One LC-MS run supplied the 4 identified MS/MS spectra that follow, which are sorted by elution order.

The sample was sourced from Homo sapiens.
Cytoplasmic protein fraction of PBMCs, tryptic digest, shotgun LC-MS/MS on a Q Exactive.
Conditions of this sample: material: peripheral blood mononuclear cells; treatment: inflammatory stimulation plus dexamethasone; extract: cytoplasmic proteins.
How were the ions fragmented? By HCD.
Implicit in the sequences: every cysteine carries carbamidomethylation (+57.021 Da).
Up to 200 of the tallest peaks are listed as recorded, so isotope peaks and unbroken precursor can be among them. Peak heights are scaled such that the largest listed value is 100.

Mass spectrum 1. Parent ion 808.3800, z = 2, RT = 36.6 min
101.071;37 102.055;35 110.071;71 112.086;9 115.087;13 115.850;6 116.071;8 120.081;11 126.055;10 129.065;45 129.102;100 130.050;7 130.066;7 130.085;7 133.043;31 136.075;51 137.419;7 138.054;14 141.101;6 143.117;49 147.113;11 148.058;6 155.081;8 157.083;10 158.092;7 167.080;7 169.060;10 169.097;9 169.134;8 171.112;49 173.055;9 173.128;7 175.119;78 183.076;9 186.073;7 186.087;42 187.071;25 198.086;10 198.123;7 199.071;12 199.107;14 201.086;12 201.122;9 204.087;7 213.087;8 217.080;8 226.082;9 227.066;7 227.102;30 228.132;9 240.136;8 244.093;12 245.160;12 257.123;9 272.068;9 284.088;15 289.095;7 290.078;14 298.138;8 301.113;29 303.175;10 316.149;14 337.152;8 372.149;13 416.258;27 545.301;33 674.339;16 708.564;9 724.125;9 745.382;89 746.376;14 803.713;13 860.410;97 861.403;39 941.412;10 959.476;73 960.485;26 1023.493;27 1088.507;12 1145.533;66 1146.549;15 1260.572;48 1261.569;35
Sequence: VAGQDGEVDAEELQR
Match confidence: very high, 99%
Competing matches: n/a
PTMs: none
Error: -1.9 ppm
Share of listed intensity explained: 48%
Backbone bonds with an ion: 13 of 14
Neutral mass: 1614.745 Da
Marked peaks:
- y1, 175.119
- y2, 303.175
- y3, 416.258
- y4, 545.301
- y5, 674.339
- y6, 745.382
- y7, 860.410
- y8, 959.476
- y9, 1088.507
- y10, 1145.533
- y11, 1260.572
- b2, 171.112
- b3, 228.132
- y1-NH3, 158.092
- a2, 143.117
- internal AGQ, 257.123
- internal GQD, 301.113
- internal AGQD, 372.149
- immonium Q, 101.071
- immonium E, 102.055
- immonium R-NH3, 112.086
- y8 isotope, 960.485
- y11 isotope, 1261.569

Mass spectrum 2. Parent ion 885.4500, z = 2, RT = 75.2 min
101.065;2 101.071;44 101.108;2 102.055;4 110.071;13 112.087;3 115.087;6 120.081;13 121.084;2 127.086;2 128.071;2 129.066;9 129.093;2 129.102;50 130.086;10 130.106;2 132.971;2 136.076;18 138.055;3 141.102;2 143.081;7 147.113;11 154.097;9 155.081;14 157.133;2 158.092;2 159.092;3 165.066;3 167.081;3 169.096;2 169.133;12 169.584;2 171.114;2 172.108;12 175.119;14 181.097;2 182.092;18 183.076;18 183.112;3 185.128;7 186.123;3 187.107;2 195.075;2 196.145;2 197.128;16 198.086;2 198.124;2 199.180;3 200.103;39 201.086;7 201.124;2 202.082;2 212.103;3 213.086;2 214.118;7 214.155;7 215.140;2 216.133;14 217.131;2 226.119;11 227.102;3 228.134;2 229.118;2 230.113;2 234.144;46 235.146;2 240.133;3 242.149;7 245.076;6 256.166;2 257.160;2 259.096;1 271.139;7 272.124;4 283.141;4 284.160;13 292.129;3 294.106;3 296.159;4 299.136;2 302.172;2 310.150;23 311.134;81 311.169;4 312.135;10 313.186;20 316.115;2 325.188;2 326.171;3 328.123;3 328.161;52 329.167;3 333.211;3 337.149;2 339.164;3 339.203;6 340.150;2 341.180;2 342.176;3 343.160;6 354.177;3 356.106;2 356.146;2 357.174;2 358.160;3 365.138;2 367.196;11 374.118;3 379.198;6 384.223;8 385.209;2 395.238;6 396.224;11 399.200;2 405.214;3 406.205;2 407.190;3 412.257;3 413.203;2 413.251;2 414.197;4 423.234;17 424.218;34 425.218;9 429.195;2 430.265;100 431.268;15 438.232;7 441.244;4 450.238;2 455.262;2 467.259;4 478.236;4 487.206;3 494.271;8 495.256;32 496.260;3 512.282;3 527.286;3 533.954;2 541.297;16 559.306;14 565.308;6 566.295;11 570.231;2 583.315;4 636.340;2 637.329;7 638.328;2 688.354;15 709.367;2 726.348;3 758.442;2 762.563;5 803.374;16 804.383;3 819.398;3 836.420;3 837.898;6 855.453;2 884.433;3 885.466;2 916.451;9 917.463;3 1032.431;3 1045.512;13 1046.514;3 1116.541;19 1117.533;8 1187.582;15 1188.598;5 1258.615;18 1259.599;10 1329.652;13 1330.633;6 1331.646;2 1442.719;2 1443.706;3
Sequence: QAQLAAAAEIDEEPVSK
Match confidence: very high, 99%
Competing matches: n/a
PTMs: none
Error: +0.6 ppm
Share of listed intensity explained: 73%
Backbone bonds with an ion: 14 of 16
Neutral mass: 1768.885 Da
Marked peaks:
- y1, 147.113
- y2, 234.144
- y3, 333.211
- y4, 430.265
- y5, 559.306
- y6, 688.354
- y7, 803.374
- y9, 1045.512
- y10, 1116.541
- y11, 1187.582
- y12, 1258.615
- y13, 1329.652
- b2, 200.103
- b3, 328.161
- b4, 441.244
- b5, 512.282
- b6, 583.315
- y1-H2O, 129.102
- y1-NH3, 130.086
- y2-H2O, 216.133
- y4-H2O, 412.257
- y5-H2O, 541.297
- b2-H2O, 182.092
- b2-NH3, 183.076
- b3-H2O, 310.150
- b3-NH3, 311.134
- b4-H2O, 423.234
- b4-NH3, 424.218
- b5-H2O, 494.271
- b5-NH3, 495.256
- b6-H2O, 565.308
- b6-NH3, 566.295
- b7-H2O, 636.340
- b7-NH3, 637.329
- b9-H2O, 836.420
- a1, 101.071
- a2, 172.108
- a4, 413.251
- internal AA-CO, 115.087
- internal AA, 143.081
- internal LA-CO, 157.133
- internal VS-H2O, 169.096
- internal PV-CO, 169.133
- internal LA, 185.128
- internal VS, 187.107
- internal PV, 197.128
- internal AE, 201.086
- internal ID-CO, 201.124
- internal AAA, 214.118
- internal QL-CO, 214.155
- internal EP, 227.102
- internal ID, 229.118
- internal QL, 242.149
- internal DE, 245.076
- internal LAA, 256.166
- internal AAE, 272.124
- internal PVS, 284.160
- internal AQL, 313.186
- internal EPV, 326.171
- internal EID-H2O, 340.150
- internal AAAE, 343.160
- internal DEE-H2O, 356.106
- internal EEP, 356.146
- internal EID, 358.160
- internal DEE, 374.118
- internal AQLA, 384.223
- internal AAEI, 385.209
- internal EPVS, 413.203
- internal AEID, 429.195
- internal EIDE, 487.206
- immonium K, 101.108
- immonium E, 102.055
- y1-H2O isotope, 130.106
- y2 isotope, 235.146
- b3-NH3 isotope, 312.135
- b3 isotope, 329.167
- b4-NH3 isotope, 425.218
- y4 isotope, 431.268
- b5-NH3 isotope, 496.260
- b7-NH3 isotope, 638.328
- y7 isotope, 804.383
- y9 isotope, 1046.514

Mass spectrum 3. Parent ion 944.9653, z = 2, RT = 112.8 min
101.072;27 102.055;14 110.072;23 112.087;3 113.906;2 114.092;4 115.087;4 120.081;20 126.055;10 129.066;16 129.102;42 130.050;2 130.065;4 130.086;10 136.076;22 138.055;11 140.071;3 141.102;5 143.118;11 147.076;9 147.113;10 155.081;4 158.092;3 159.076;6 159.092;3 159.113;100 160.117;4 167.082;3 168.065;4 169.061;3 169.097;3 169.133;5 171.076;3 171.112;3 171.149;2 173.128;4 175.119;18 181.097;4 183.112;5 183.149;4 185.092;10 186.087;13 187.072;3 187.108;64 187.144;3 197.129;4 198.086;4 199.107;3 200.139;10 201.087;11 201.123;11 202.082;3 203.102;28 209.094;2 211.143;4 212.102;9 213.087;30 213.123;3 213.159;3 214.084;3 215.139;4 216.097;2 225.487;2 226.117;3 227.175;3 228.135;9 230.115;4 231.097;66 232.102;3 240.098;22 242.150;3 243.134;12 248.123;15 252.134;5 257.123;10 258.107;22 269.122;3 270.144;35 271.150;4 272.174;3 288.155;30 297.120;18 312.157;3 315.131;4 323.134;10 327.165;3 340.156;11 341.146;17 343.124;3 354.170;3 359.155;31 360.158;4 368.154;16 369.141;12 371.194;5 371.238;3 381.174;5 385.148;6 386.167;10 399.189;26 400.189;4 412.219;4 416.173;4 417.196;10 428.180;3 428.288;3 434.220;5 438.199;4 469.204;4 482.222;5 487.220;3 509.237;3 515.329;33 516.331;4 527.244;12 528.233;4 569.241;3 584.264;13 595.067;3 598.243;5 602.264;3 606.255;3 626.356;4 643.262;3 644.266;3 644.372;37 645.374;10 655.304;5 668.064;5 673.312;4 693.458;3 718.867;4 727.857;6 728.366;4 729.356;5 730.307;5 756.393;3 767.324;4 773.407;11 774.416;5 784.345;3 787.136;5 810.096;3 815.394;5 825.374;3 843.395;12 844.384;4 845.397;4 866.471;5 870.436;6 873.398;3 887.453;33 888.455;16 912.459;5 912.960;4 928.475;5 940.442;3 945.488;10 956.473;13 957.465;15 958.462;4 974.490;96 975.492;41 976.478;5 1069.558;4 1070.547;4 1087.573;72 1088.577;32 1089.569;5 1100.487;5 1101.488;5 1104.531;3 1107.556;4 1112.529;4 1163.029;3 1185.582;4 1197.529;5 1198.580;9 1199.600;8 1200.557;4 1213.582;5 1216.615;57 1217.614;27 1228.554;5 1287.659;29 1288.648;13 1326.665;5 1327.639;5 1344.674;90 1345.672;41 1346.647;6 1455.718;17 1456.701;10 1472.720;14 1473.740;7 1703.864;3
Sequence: SVTEQGAELSNEERNLL
Match confidence: very high, 99%
Competing matches: n/a
PTMs: none
Error: -0.7 ppm
Share of listed intensity explained: 68%
Backbone bonds with an ion: 12 of 16
Neutral mass: 1887.916 Da
Marked peaks:
- y4, 515.329
- y5, 644.372
- y6, 773.407
- y7, 887.453
- y8, 974.490
- y9, 1087.573
- y10, 1216.615
- y11, 1287.659
- y12, 1344.674
- y13, 1472.720
- b2, 187.108
- b3, 288.155
- b4, 417.196
- b7, 673.312
- y1-H2O, 114.092
- y2-H2O, 227.175
- y5-H2O, 626.356
- y6-NH3, 756.393
- y7-NH3, 870.436
- y8-H2O, 956.473
- y8-NH3, 957.465
- y9-H2O, 1069.558
- y9-NH3, 1070.547
- y12-H2O, 1326.665
- y12-NH3, 1327.639
- y13-H2O 2+, 727.857
- y15-NH3 2+, 843.395
- b2-H2O, 169.097
- b3-H2O, 270.144
- b4-H2O, 399.189
- b5-H2O, 527.244
- b5-NH3, 528.233
- b6-H2O, 584.264
- b7-H2O, 655.304
- b8-H2O, 784.345
- a2, 159.113
- internal GA, 129.066
- internal QG-CO, 158.092
- internal VT-CO, 173.128
- internal VT-H2O, 183.112
- internal QG, 186.087
- internal NL-CO, 200.139
- internal AE, 201.087
- internal VT, 201.123
- internal SN, 202.082
- internal TE-CO, 203.102
- internal TE-H2O, 213.087
- internal EL-CO, 215.139
- internal NL, 228.135
- internal EQ-CO, 230.115
- internal TE, 231.097
- internal EQ-H2O, 240.098
- internal EL, 243.134
- internal QGA, 257.123
- internal EQ, 258.107
- internal RN, 271.150
- internal EQG-H2O, 297.120
- internal EQG, 315.131
- internal TEQ-H2O, 341.146
- internal TEQ, 359.155
- internal GAEL, 371.194
- internal EQGA, 386.167
- immonium Q, 101.072
- immonium E, 102.055
- immonium R-NH3, 112.087
- a2 isotope, 160.117
- internal TE isotope, 232.102
- internal TEQ isotope, 360.158
- b4-H2O isotope, 400.189
- y4 isotope, 516.331
- y5 isotope, 645.374
- y6 isotope, 774.416
- y7 isotope, 888.455
- y8-NH3 isotope, 958.462
- y8 isotope, 975.492
- y9 isotope, 1088.577
- y10 isotope, 1217.614
- y12 isotope, 1345.672

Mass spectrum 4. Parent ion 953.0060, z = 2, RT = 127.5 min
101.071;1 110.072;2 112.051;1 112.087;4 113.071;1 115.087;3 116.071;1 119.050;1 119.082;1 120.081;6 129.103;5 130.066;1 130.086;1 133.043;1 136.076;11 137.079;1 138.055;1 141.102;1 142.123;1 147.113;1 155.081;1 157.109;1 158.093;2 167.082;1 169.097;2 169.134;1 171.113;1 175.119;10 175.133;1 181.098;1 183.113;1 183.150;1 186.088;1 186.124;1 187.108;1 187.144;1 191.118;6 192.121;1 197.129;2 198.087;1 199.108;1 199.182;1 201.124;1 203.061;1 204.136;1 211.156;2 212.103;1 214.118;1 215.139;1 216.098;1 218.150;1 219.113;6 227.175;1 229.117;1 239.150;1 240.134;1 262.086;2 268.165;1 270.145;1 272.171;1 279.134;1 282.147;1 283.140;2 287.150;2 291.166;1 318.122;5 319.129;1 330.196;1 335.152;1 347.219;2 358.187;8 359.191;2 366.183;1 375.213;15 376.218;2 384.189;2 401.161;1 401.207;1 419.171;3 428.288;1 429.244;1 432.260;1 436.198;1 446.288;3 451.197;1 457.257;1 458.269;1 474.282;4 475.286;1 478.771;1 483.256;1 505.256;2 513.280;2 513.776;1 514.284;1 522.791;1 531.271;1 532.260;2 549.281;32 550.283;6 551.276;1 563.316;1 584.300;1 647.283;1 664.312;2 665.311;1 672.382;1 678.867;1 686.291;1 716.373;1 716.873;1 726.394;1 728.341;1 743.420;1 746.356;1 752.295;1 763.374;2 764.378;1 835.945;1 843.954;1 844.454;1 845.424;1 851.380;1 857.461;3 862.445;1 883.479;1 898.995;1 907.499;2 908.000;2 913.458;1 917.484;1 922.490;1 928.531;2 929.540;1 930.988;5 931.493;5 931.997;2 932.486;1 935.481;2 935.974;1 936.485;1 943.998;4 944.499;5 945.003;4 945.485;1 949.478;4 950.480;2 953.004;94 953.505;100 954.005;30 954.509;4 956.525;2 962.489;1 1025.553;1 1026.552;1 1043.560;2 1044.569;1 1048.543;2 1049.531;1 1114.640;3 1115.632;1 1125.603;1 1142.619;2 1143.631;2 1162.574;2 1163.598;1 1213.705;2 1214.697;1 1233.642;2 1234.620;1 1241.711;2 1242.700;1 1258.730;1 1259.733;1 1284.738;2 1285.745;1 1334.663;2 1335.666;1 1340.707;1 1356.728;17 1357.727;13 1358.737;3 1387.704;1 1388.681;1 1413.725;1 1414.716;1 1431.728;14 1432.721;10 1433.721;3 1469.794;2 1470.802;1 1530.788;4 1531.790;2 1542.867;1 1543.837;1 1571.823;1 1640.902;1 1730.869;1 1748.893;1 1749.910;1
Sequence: AFRVPTANVSVVDLTCR
Match confidence: very high, 99%
Competing matches: n/a
PTMs: only the fixed ones
Error: +1.9 ppm
Share of listed intensity explained: 84%
Backbone bonds with an ion: 16 of 16
Neutral mass: 1903.997 Da
Marked peaks:
- y1, 175.119
- y2, 335.152
- y3, 436.198
- y4, 549.281
- y5, 664.312
- y6, 763.374
- y7, 862.445
- y8, 949.478
- y9, 1048.543
- y10, 1162.574
- y11, 1233.642
- y12, 1334.663
- y13, 1431.728
- y13 2+, 716.373
- y14, 1530.788
- y15 2+, 843.954
- y16 2+, 917.484
- b2, 219.113
- b3, 375.213
- b4, 474.282
- b6, 672.382
- b7, 743.420
- b8, 857.461
- b9, 956.525
- b9 2+, 478.771
- b10, 1043.560
- b11, 1142.619
- b12, 1241.711
- b13, 1356.728
- b13 2+, 678.867
- b14, 1469.794
- b16, 1730.869
- y1-H2O, 157.109
- y1-NH3, 158.093
- y2-NH3, 318.122
- y3-NH3, 419.171
- y4-H2O, 531.271
- y4-NH3, 532.260
- y5-NH3, 647.283
- y6-NH3, 746.356
- y7-NH3, 845.424
- y13-H2O, 1413.725
- y13-NH3, 1414.716
- b3-NH3, 358.187
- b4-NH3, 457.257
- b7-NH3, 726.394
- b10-H2O, 1025.553
- b10-H2O 2+, 513.280
- b11-NH3, 1125.603
- a2, 191.118
- a3, 347.219
- a4, 446.288
- a9, 928.531
- a11, 1114.640
- a12, 1213.705
- precursor-H2O 2+, 943.998
- precursor 2+, 953.004
- internal VS-H2O, 169.097
- internal VP-CO, 169.134
- internal PT-CO, 171.113
- internal PT-H2O, 181.098
- internal AN, 186.088
- internal NV-CO, 186.124
- internal VS, 187.108
- internal LT-CO, 187.144
- internal VP, 197.129
- internal PT, 199.108
- internal DL-CO, 201.124
- internal NV, 214.118
- internal LT, 215.139
- internal DL, 229.117
- internal TC, 262.086
- internal PTA, 270.145
- internal PTAN, 384.189
- internal PTANV, 483.256
- immonium R-NH3, 112.087
- immonium F, 120.081
- immonium C(cam), 133.043
- a2 isotope, 192.121
- y2-NH3 isotope, 319.129
- b3-NH3 isotope, 359.191
- b3 isotope, 376.218
- b4 isotope, 475.286
- y4 isotope, 550.283
- y5 isotope, 665.311
- y13 2+ isotope, 716.873
- y6 isotope, 764.378
- y15 2+ isotope, 844.454
- a9 isotope, 929.540
- precursor-H2O 2+ isotope, 944.499
- precursor-H2O 2+ 2nd isotope, 945.003
- y8 isotope, 950.480
- precursor 2+ isotope, 953.505
- precursor 2+ 2nd isotope, 954.005
- precursor 2+ 3rd isotope, 954.509
- b10-H2O isotope, 1026.552
- b10 isotope, 1044.569
- b11 isotope, 1143.631
- y12 isotope, 1335.666
- b13 isotope, 1357.727
- b13 2nd isotope, 1358.737
- y13 isotope, 1432.721
- y13 2nd isotope, 1433.721
- b14 isotope, 1470.802
- y14 isotope, 1531.790